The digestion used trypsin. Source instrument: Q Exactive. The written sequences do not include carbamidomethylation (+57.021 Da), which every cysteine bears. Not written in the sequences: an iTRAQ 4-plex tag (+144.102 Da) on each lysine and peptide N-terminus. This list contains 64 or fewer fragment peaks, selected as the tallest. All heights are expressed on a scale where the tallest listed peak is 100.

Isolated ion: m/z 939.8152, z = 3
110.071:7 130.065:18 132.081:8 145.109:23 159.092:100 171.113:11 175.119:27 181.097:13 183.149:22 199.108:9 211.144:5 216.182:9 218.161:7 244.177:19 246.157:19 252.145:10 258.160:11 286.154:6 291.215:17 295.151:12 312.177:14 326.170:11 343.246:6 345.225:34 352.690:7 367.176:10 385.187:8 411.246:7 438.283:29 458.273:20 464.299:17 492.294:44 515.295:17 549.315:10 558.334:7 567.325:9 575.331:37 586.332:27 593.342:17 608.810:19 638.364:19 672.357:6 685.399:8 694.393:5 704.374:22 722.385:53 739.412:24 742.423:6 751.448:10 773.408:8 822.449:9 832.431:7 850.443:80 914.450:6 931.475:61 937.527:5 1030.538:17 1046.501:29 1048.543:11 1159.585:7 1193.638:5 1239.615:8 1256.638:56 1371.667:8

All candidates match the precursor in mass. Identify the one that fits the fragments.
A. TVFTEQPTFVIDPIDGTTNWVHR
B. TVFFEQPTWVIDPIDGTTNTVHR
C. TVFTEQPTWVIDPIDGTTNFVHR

The answer is C, TVFTEQPTWVIDPIDGTTNFVHR.

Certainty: confident, 99%
Assignments: 110.071: Imm-H | 145.109: cleaved tag | 159.092: Imm-W | 171.113: internal PT-CO | 175.119: y1 | 181.097: internal PT-H2O | 183.149: internal PI-CO | 199.108: internal PT | 211.144: internal PI | 218.161: a1 | 246.157: b1 | 258.160: internal WV-CO | 286.154: internal WV | 295.151: y2-NH3 | 312.177: y2 | 326.170: internal IDP | 345.225: b2 | 367.176: internal PTW-H2O | 385.187: internal PTW | 411.246: y3 | 464.299: a3 | 492.294: b3 | 575.331: b4-H2O | 593.342: b4 | 672.357: y5 | 694.393: a5 | 704.374: b5-H2O | 722.385: b5 | 773.408: y6 | 822.449: a6 | 832.431: b6-H2O | 850.443: b6 | 914.450: y8-NH3 | 931.475: y8 | 1030.538: b8-H2O | 1046.501: y9 | 1048.543: b8 | 1159.585: y10 | 1239.615: y11-NH3 | 1256.638: y11 | 1371.667: y12